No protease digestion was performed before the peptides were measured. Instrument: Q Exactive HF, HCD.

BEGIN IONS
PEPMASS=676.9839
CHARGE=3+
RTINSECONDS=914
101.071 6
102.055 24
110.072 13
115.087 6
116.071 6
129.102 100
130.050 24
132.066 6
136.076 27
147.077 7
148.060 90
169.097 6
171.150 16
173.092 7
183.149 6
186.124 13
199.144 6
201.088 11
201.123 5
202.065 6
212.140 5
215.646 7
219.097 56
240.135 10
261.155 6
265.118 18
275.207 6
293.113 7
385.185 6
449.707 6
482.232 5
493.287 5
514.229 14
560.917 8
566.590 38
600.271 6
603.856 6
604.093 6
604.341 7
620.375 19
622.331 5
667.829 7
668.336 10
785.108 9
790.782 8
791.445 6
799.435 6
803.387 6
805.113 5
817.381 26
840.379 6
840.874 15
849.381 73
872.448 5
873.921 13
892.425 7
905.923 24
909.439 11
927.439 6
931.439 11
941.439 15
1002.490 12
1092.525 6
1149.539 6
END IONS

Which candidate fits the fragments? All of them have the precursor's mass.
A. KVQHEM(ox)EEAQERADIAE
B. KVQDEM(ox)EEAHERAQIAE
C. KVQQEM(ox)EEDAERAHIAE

(A)

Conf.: 0.99
Assigned peaks: y1 = 148.060, b14^2 = 849.381, y2 = 219.097, imm. E = 102.055, b15^2 = 905.923, y1-H2O = 130.050, b16^2 = 941.439, b14-NH3^2 = 840.874, b8^2 = 514.229, imm. H = 110.072, y9 = 1002.490, y2-H2O = 201.088, y8 = 931.439, y7 = 803.387, b7^2 = 449.707, b14-H2O^2 = 840.379, imm. Q = 101.071, b6^2 = 385.185, b5 = 622.331, b4 = 493.287